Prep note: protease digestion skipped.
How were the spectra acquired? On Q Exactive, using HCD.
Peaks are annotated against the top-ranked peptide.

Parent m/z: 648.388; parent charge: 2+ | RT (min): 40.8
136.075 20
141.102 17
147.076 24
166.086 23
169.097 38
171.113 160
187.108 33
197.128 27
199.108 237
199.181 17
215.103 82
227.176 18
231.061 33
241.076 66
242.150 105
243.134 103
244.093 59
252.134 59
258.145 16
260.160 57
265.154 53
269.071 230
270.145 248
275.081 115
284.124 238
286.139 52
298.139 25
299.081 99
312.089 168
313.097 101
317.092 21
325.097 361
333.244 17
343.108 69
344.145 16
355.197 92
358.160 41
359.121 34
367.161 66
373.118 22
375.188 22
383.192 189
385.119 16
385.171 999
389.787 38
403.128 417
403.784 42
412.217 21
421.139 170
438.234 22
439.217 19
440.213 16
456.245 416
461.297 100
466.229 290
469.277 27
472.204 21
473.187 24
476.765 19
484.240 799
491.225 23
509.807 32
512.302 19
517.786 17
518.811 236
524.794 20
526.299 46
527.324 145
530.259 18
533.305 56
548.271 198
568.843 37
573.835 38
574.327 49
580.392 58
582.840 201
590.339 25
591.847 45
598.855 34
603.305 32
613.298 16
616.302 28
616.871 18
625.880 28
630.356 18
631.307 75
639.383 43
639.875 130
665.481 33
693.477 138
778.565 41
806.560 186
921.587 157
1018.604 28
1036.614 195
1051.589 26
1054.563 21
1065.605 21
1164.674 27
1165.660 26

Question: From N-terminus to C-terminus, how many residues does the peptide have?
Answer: Peptide length = 11 residues.

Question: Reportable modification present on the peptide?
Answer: The answer is no.

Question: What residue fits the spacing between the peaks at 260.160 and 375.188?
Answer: Between the peaks lies a gap of 115.028, matching aspartate (D), for which the residue mass is 115.027.

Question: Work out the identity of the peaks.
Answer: 518.81 -> b9++, 582.84 -> b10++, 1036.61 -> b9, 806.56 -> b7, 921.59 -> b8, 693.48 -> b6, 639.88 -> parent-NH3++, 242.15 -> y2-H2O, 243.13 -> y2-NH3, 461.30 -> b8++, 580.39 -> b5, 260.16 -> y2, 574.33 -> b10-NH3++, 639.38 -> parent-H2O++, 403.78 -> b7++, 778.57 -> a7, 358.16 -> y3-NH3, 573.84 -> b10-H2O++, 598.86 -> y10++, 359.12 -> internal DDQ, 665.48 -> a6, 509.81 -> b9-H2O++, 1018.60 -> b9-H2O, 1164.67 -> b10, 197.13 -> b2, 590.34 -> y10-NH3++, 473.19 -> y4-NH3, 375.19 -> y3, 472.20 -> y4-H2O, 344.15 -> internal IDD

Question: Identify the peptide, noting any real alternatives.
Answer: VPRKVIIDDQL
Confidence in the match: 99%

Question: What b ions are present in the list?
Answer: b2, b5, b6, b7, b8, b9 and b10.